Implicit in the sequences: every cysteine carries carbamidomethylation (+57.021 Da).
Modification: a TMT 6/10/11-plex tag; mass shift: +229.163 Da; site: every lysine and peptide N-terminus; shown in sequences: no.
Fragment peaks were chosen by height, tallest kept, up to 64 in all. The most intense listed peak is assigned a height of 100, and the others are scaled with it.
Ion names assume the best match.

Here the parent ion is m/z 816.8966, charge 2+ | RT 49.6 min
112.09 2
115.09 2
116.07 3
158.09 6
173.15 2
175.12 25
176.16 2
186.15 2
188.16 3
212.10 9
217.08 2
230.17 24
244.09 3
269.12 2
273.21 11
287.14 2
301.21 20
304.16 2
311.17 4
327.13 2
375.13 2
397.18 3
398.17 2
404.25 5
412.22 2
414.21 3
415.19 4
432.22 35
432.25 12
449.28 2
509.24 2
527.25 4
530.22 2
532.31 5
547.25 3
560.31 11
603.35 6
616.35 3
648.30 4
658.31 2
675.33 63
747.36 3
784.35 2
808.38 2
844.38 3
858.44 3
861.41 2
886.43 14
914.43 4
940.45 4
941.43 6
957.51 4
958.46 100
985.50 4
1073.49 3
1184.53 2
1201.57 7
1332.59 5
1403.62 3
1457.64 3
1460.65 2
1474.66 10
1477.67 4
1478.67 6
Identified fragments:
* 112.09 = imm(R-NH3)
* 158.09 = y1-NH3
* 175.12 = y1
* 212.10 = int. PN
* 217.08 = int. TD
* 230.17 = cleaved tag
* 244.09 = int. QD
* 273.21 = a1
* 287.14 = y2-NH3
* 301.21 = b1
* 304.16 = y2
* 311.17 = int. PNV
* 327.13 = int. DPN
* 375.13 = int. MQD
* 404.25 = a2
* 412.22 = int. PNVT
* 414.21 = y3-H2O
* 415.19 = y3-NH3
* 432.22 = y3
* 432.25 = b2
* 527.25 = int. PNVTD
* 530.22 = y4-NH3
* 532.31 = a3
* 547.25 = y4
* 560.31 = b3
* 648.30 = y5
* 658.31 = b4-NH3
* 675.33 = b4
* 747.36 = y6
* 808.38 = p-NH3²⁺
* 844.38 = y7-NH3
* 858.44 = a6
* 861.41 = y7
* 886.43 = b6
* 940.45 = y8-H2O
* 941.43 = y8-NH3
* 957.51 = a7
* 958.46 = y8
* 985.50 = b7
* 1073.49 = y9
* 1201.57 = b9
* 1332.59 = y11
Sequence: AMQDPNVTDQER (99%)
PTMs: only the fixed ones
Elemental formula: C63[13C]4H110N19[15N]O25S
Error: +0.6 ppm
Bonds covered: 11 of 11
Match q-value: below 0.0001
Observed mass: 1631.779 Da
Stretches of unproven order: none

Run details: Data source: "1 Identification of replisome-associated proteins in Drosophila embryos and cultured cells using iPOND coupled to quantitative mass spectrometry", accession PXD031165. Species sampled: Drosophila melanogaster. Sample conditions: extract: iPOND streptavidin pull-down of EdU-labelled nascent chromatin; multiplexed conditions: EdU pulse and thymidine chase replicates. The sample was digested using trypsin. Fragmented using HCD.